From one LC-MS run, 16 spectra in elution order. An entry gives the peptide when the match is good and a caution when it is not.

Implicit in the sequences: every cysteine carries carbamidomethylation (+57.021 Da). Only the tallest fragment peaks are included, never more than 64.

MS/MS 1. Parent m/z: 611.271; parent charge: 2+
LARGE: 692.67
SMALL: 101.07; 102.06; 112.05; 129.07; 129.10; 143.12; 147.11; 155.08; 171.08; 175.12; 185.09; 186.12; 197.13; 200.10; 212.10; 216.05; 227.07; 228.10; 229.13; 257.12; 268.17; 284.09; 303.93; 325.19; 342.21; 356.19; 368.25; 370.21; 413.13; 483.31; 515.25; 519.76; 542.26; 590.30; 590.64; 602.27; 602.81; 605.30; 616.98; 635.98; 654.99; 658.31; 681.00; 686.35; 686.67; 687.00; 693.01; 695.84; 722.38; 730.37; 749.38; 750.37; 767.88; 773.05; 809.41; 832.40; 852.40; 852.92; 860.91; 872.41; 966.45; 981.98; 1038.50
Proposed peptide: EN[-17.0265]GESSSSWKK [0.40]
Assignments:
ion	m/z
y1-H2O	129.10
y7	809.41
prec-H2O++	602.27
b3	284.09
y1	147.11
b2	227.07
a1	102.06
y6	722.38
b4	413.13

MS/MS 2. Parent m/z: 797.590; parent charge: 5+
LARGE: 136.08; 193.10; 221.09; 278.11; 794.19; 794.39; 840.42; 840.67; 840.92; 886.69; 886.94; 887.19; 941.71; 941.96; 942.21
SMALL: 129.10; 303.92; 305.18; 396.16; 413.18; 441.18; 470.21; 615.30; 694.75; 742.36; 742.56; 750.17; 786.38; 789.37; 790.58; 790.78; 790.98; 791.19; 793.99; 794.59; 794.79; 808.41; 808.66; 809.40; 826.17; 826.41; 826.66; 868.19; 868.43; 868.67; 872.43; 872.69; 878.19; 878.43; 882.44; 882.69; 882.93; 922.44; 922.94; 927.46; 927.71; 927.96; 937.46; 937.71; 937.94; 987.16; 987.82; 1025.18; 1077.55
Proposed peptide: GYGYGQGAGTLSTDKGESLGIKHEEAPGHRPTTNPN[+0.9840]ASK [0.25]; GYGYGQGAGTLSTDKGESLGIKHEEAPGHRPTTN[+0.9840]PNASK [0.10]
Positional isomers that this scan does not fully resolve.
Assignments under the best match:
ion	m/z
a2	193.10
imm Y	136.08
b2	221.09
b3	278.11
prec-NH3^5 13C	794.39
prec-NH3^5	794.19
a4	413.18
prec-H2O^5	793.99
prec-NH3^5 13C2	794.59
prec-NH3^5 13C3	794.79
y17++	922.44
y17+++	615.30
y1-H2O	129.10
y3	305.18
b4	441.18
y31+++	1077.55
y28+++	987.16

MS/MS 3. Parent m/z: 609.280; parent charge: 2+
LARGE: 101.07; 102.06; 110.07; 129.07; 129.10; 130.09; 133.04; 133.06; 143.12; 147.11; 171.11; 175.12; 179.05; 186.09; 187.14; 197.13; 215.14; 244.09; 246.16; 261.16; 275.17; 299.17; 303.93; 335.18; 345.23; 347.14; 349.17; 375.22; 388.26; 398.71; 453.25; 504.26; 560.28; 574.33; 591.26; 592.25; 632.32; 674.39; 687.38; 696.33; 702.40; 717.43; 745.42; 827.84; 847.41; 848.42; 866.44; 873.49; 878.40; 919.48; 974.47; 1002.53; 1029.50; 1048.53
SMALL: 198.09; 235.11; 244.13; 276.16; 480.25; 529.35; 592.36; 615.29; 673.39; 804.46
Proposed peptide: N[+0.9840]QDNLQGWNK [0.75]; NQ[+0.9840]DNLQGWNK [0.25]
Positional isomers that this scan does not fully resolve.
From protein: UMP-CMP kinase (Cmpk1, Q9DBP5) | Location: 97-106
Assignments under the best match:
ion	m/z
y1-H2O	129.10
y2	261.16
y1	147.11
imm Q	101.07
b2	244.09
y4	504.26
y8	974.47
y5	632.32
y1-NH3	130.09
y5-NH3	615.29
y2-NH3	244.13

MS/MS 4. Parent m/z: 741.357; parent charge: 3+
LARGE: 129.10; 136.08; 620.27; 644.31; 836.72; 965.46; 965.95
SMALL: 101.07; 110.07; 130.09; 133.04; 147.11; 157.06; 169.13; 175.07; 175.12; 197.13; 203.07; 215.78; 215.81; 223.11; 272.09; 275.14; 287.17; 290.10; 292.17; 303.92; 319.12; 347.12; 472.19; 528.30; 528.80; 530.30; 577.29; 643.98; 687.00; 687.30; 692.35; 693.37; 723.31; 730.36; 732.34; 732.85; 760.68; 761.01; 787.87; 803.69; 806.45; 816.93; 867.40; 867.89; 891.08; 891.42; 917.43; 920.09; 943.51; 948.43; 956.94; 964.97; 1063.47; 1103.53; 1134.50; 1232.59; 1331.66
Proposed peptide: YKPVCN[+0.9840]QVECHLYLNQR [0.95]
Assignments:
ion	m/z
y15++	965.95
imm Y	136.08
y15+++	644.31
b2	292.17
y5	693.37
y13++	867.89
b7	891.42
y1	175.12
y6	806.45
y14++	917.43
b2-NH3	275.14
y12++	787.87
y11++	730.36
y4	530.30
y8	1103.53
y16+++	687.00
internal-PVCN[+0.9840]	472.19
y15-H2O++	956.94
y10	1331.66
y9	1232.59
imm H	110.07
imm C(cam)	133.04
y7	943.51
imm Q	101.07

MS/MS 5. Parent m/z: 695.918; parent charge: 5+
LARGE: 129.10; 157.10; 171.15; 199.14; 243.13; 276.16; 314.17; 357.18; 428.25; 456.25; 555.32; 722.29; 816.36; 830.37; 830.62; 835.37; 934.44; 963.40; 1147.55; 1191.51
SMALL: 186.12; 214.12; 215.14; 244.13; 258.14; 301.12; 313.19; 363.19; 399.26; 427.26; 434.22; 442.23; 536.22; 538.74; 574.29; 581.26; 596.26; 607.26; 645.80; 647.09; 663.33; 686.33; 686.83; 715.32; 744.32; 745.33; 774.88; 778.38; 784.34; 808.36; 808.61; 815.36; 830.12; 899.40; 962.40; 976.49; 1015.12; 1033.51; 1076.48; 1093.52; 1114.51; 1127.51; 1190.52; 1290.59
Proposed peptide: GVSPNYPRPCQPCHCDPTGSLSEVCVKDEK selected as M+2 [0.60]
Assignments:
ion	m/z
a2	129.10
y2	276.16
b16++	963.40
b2	157.10
y9-NH3	1076.48
y2-H2O	258.14
y6	778.38
y9-NH3++	538.74
y14++	774.88
b24+++	899.40
b3	244.13
y9	1093.52

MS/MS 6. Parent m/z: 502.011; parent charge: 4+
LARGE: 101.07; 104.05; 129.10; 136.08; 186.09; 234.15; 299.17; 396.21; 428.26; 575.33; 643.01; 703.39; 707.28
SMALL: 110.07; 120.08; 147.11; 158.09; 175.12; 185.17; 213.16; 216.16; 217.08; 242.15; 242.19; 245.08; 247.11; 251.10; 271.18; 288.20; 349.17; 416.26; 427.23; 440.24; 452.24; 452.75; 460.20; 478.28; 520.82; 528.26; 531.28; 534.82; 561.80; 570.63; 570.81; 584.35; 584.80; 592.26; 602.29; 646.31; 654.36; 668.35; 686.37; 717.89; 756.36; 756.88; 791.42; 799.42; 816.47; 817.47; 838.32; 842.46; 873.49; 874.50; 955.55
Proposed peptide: IKKLEDDILVMDDQN[+0.9840]SK [0.98]
From protein: Myosin-11 (Myh11, O08638) | Location: 980-996
Assignments:
ion	m/z
imm Q	101.07
y1-H2O	129.10
imm M	104.05
y2	234.15
y6	707.28
b8	955.55
b9++	534.82
y7	838.32
b8++	478.28
y1	147.11
b7	842.46
y3	349.17
y5	592.26
y4-NH3	460.20
b2	242.19
b10++	584.35

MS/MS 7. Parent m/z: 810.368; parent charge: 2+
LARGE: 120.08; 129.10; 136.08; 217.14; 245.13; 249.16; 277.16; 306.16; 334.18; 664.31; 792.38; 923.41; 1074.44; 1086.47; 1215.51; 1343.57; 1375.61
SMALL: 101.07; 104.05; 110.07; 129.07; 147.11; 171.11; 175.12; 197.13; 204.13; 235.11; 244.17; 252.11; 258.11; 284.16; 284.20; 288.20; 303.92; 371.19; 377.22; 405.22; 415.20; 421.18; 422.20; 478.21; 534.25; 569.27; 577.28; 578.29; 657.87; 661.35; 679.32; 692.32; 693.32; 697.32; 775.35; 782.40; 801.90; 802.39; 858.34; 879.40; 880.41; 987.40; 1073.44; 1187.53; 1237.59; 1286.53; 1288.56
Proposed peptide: YLGAEYMQSVGN[+0.9840]MR [0.90]
From protein: Serotransferrin (Tf, Q921I1) | Location: 668-681
Assignments:
ion	m/z
y2	306.16
a2	249.16
imm Y	136.08
y7	792.38
y12	1343.57
y9	1086.47
y8	923.41
b3	334.18
y6	664.31
b2	277.16
y10	1215.51
y4	478.21
y1	175.12
b6	697.32
imm M	104.05
internal-LG	171.11
internal-GAE	258.11
y7-NH3	775.35
b4	405.22
y5	577.28
internal-GA	129.07
b6-H2O	679.32
imm Q	101.07
y11	1286.53
b5	534.25
a4	377.22

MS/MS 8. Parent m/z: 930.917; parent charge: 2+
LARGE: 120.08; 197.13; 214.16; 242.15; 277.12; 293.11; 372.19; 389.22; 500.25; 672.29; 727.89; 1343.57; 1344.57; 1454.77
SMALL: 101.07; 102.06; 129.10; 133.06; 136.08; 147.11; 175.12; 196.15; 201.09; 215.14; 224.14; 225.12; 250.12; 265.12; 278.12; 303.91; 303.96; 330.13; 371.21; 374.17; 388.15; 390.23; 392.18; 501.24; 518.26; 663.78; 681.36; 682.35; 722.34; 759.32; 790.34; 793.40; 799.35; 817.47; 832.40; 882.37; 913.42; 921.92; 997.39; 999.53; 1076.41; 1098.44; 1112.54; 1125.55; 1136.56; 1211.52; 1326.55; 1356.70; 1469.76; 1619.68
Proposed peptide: QIFEPGLGMEHCDTLN [0.90]
From protein: Calponin-1 (Cnn1, Q08091) | Location: 227-242
Assignments:
ion	m/z
a2	214.16
imm F	120.08
y12 13C	1344.57
y12	1343.57
b2	242.15
internal-FE	277.12
b4-H2O	500.25
b3-NH3	372.19
b3	389.22
y12++	672.29
internal-TL-H2O	197.13
b2-H2O	224.14
y12-NH3	1326.55
b4	518.26
y9	1076.41
b3-H2O	371.21
y1	133.06
prec-H2O++	921.92
b4-NH3	501.24
y6	759.32
b14-H2O++	799.35
y14	1619.68
internal-FEP	374.17
y12-NH3++	663.78
b2-NH3	225.12
a1	101.07
imm E	102.06
internal-TL	215.14

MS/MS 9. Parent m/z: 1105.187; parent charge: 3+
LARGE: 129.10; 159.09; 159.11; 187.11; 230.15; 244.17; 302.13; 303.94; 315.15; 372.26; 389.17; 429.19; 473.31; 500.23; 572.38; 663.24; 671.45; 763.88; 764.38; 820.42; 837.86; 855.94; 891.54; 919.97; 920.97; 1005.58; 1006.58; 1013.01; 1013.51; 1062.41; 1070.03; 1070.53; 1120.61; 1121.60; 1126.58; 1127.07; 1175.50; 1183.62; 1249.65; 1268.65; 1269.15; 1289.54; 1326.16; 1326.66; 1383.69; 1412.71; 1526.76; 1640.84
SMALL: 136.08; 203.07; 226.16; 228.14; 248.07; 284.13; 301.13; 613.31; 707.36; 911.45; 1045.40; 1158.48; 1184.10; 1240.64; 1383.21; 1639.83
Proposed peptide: VSDSCNN[+0.9840]GNLINWQALNYEDNGYVVTKPK [0.60]; VSDSCNNGN[+0.9840]LINWQALNYEDNGYVVTKPK [0.20]
Positional isomers that this scan does not fully resolve.
From protein: Pentraxin family member (Mptx1, A0A0R4J077) | Location: 188-216
Assignments under the best match:
ion	m/z
y2	244.17
y18++ 13C	1070.53
y5	572.38
y18++	1070.03
imm W	159.09
y22++ 13C	1269.15
y23++ 13C	1326.66
y4	473.31
y13	1526.76
y19++ 13C	1127.07
y17++ 13C	1013.51
y11	1249.65
y3	372.26
y15++	855.94
y1-H2O	129.10
y8	891.54
b10	1062.41
y12	1412.71
y6	671.45
y13++ 13C	764.38
b4	389.17
y22++	1268.65
internal-NWQ	429.19
y9 13C	1006.58
b11	1175.50
y19++	1126.58
y10	1120.61
y23++	1326.16
y14++	820.42
b2	187.11
b6	663.24
y13++	763.88
b3	302.13
y9	1005.58
internal-NWQA	500.23
y14 13C	1640.84
y17++	1013.01
internal-TK	230.15
y16++	919.97
a2	159.11
b12	1289.54
internal-WQ	315.15
b10-NH3	1045.40
b11-NH3	1158.48
y2-H2O	226.16
internal-NW	301.13
internal-NL	228.14
y16-NH3++	911.45
b3-H2O	284.13
imm Y	136.08
internal-SD	203.07
internal-SC	248.07
y14	1639.83

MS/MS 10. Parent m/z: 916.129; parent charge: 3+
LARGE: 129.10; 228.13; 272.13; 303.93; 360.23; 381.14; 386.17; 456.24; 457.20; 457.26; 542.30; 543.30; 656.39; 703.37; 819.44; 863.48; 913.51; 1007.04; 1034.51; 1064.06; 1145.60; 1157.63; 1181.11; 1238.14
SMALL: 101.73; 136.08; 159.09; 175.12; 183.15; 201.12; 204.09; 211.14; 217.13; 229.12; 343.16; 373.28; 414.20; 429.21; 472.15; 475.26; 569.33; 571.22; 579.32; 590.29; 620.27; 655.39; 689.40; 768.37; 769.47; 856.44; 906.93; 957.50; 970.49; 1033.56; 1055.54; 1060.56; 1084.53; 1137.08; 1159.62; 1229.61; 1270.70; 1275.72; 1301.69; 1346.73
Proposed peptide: [+43.0058]-DINAYNGETPTEKLPFPIIDDKGR [0.85]
From protein: Peroxiredoxin-6 (Prdx6, O08709) | Location: 85-108
Assignments:
ion	m/z
y10	1157.63
b4	457.20
b3	386.17
y8	913.51
y20++	1145.60
y19++	1064.06
y18++	1007.04
y15++	863.48
b2	272.13
y8++	457.26
internal-IN	228.13
y3	360.23
y21++	1181.11
y22++	1238.14
y6	703.37
internal-PTEK	456.24
y10++	579.32
y1	175.12
internal-ID-CO	201.12
y4	475.26
y9	1060.56
y19-NH3++	1055.54
a4	429.21
internal-PTEKL	569.33
y11	1270.70
b5	620.27
y5	590.29
imm Y	136.08
internal-LP-CO	183.15
internal-LP	211.14
y20-NH3++	1137.08
internal-ID	229.12
y22-NH3++	1229.61

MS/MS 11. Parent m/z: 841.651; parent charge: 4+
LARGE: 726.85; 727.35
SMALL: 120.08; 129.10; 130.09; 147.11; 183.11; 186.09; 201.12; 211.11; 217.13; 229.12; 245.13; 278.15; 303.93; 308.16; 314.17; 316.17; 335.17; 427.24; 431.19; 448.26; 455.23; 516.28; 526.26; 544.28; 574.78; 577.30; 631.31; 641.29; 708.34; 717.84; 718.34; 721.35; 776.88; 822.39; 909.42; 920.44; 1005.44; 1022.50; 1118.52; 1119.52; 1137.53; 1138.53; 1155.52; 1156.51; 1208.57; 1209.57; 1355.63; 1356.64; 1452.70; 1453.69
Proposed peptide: GQLSDDEKFLFVDKNFMNSPMAQADW[+31.9898]VAK [0.35]
Assignments:
ion	m/z
y2-NH3	201.12
y1	147.11
y1-H2O	129.10
b2	186.09
imm F	120.08
y8	920.44
y1-NH3	130.09
y10++	574.78
y6	721.35

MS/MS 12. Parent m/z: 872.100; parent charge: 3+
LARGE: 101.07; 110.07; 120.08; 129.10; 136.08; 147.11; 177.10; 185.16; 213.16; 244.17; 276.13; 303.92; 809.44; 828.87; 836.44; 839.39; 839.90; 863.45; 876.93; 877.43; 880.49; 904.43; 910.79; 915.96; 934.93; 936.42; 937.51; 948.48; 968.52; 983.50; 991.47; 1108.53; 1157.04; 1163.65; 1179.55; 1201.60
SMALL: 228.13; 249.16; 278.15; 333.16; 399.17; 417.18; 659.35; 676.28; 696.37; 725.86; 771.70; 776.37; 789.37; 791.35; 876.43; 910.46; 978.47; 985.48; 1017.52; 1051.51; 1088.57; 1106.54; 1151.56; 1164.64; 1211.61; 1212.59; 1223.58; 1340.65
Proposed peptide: ERIPEALAGPPNDFGLFLSDDDPK selected as M+1 [0.65]; ERIPEALAGPPN[+0.9840]DFGLFLSDDDPK [0.25]
The extra dalton could be deamidation or an isotope peak.
From protein: Talin-1 (Tln1, P26039) | Location: 34-57
Assignments under the best match:
ion	m/z
imm F	120.08
b9	937.51
y2	244.17
y1-H2O	129.10
b8	880.49
y8	936.42
b7	809.44
y1	147.11
b6	696.37
y10	1106.54
b10-NH3	1017.52
y6	676.28
y7	789.37

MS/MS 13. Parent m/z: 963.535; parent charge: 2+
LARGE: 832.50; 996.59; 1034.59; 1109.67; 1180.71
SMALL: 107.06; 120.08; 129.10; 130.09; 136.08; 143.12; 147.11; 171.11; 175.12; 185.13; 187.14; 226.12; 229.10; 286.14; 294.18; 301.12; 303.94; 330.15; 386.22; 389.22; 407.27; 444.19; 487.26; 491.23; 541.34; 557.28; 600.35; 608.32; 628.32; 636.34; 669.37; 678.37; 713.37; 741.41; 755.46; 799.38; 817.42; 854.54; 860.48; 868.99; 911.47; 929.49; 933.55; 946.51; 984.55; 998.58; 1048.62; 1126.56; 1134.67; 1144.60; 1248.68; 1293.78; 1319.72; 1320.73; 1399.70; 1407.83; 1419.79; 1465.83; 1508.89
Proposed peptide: TSPMTNLALPSLVLTPNR selected as M+1 [0.99]
From protein: WD repeat, SAM and U-box domain-containing protein 1 (Wdsub1, Q9D0I6) | Location: 442-459
Assignments:
ion	m/z
y9	996.59
y11	1180.71
y10	1109.67
y3	386.22
y5	600.35
y4	487.26
y16++	868.99
y13	1407.83
internal-PMT	330.15
b3	286.14
b9-H2O	911.47
y14	1508.89
y16-NH3++	860.48
y12	1293.78
internal-PMTN	444.19
y1	175.12

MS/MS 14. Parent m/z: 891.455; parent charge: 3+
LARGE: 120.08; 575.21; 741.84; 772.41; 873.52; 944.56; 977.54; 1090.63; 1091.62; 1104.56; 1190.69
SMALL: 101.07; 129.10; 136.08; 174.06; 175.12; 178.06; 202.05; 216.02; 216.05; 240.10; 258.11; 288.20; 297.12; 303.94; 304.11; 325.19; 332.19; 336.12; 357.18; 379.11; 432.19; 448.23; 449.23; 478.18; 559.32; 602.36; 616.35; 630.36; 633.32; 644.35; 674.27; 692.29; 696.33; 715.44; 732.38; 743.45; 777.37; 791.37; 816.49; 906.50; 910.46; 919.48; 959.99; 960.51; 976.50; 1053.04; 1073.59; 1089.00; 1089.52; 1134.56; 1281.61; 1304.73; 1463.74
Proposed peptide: SGFRPVQFGQCW[+31.9898]VFAGTLNTVLR [0.90]
From protein: Protein-glutamine gamma-glutamyltransferase E (Tgm3, Q08189) | Location: 263-285
Assignments:
ion	m/z
y10	1091.62
y8	873.52
y9	944.56
imm F	120.08
b12++	741.84
b10	1104.56
b7	772.41
y11	1190.69
b6	644.35
b4	448.23
b8	919.48
y5	602.36
y7	816.49
b13++	791.37
y6	715.44
y1	175.12
b9	976.50
internal-CW[+31.9898]	379.11
imm Q	101.07
a6	616.35
y2	288.20
internal-PVQ	325.19

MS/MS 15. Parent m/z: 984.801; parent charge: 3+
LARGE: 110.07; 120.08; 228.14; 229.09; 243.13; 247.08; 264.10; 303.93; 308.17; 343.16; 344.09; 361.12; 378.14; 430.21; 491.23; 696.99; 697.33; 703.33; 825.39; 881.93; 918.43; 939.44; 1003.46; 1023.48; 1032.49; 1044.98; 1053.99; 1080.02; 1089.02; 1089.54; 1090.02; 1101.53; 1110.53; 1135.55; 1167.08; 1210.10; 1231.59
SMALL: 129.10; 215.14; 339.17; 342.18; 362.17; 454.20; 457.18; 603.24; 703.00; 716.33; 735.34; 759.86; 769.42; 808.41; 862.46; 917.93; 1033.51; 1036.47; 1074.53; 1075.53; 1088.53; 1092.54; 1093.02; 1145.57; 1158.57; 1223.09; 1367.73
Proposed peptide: VAHAK[+43.0058]EENLSMHQMLDQTLLELNNM [0.85]
Assignments:
ion	m/z
b18-H2O++	1044.98
y2	264.10
b19++	1110.53
y3	378.14
b18++	1053.99
b19-H2O++	1101.53
internal-LE	243.13
b21++	1231.59
y3-NH3	361.12
internal-NN	229.09
b3	308.17
y4	491.23
b17++	1003.46
b15++	881.93
b20++	1167.08
b16++	939.44
imm H	110.07
internal-NL	228.14
y2-NH3	247.08
b14++	825.39
b21-NH3++	1223.09
b13++	759.86
b20-NH3++	1158.57
y9	1075.53
internal-LNN	342.18
y6-NH3	716.33
internal-TL	215.14
b7	808.41
y5-NH3	603.24

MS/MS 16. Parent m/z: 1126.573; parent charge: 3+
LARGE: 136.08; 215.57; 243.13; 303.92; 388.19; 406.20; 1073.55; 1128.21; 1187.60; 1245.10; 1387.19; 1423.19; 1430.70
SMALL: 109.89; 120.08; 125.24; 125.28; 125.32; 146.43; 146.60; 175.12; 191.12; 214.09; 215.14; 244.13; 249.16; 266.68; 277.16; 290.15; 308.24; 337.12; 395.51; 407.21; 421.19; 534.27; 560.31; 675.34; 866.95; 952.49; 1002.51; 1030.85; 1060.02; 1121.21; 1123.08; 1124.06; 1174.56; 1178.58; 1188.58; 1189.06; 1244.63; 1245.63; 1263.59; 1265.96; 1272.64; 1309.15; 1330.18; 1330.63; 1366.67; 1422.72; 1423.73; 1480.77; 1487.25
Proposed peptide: ELYLSNNGIEVIEGLENNN[+0.9840]KLTMLDIASNR [0.30]; ELYLSNNGIEVIEGLENN[+0.9840]NKLTMLDIASNR [0.25]; ELYLSNNGIEVIEGLEN[+0.9840]NNKLTMLDIASNR [0.25]
Positional isomers that this scan does not fully resolve.
From protein: Protein phosphatase 1 regulatory subunit 7 (Ppp1r7, Q3UM45) | Location: 257-286
Assignments under the best match:
ion	m/z
imm Y	136.08
b3	406.20
y21++	1187.60
b2	243.13
y19++	1073.55
b3-H2O	388.19
a2	215.14
y5	560.31
y1	175.12
y23++	1272.64
y17++	952.49
y9-H2O	1002.51
y6	675.34
y20++	1123.08
y21-H2O++	1178.58

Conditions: The material is from Mus musculus. Peptides were generated by digestion with trypsin. Fragment spectra were generated by HCD and measured on Q Exactive HF-X.